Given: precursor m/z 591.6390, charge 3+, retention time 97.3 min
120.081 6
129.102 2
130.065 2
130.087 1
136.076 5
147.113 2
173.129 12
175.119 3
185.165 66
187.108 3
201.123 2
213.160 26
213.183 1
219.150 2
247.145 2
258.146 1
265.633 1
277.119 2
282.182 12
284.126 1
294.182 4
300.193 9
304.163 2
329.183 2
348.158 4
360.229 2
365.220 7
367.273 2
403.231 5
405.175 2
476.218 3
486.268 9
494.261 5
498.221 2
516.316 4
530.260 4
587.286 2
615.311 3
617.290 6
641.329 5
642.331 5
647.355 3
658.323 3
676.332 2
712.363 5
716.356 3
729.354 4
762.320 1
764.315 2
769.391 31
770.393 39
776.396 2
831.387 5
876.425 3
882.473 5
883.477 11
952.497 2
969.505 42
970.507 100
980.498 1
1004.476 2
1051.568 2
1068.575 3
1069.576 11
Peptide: VLLAGWEQFNEPVDR
ID confidence: 0.90
Mass error: +3.3 ppm
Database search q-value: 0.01
Species: Mycobacterium tuberculosis
Neutral mass: 1771.895 Da
Order taken from the database: V1-L2, L3-E7, P12-D14
Fragment assignments:
- a2, 185.165
- b2, 213.160
- y4, 486.268
- imm F, 120.081
- y6, 729.354
- y1, 175.119
- y7, 876.425
- y5, 615.311
- internal EQF, 405.175
- y8, 1004.476
Likely co-fragmented peptide: IVSIGAFEAFK/2 at m/z 591.33, with y1 147.113, y2 294.182, b3 300.193, y3 365.220, y4 494.261, y5 641.329, y6 712.363, y7 769.391, y8 882.473, y9 969.505, y10 1068.575

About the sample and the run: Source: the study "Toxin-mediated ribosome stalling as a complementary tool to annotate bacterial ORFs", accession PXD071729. Sample organism: Mycobacterium tuberculosis H37Rv. Enzyme used for proteolysis: trypsin. Spectra from Orbitrap Eclipse.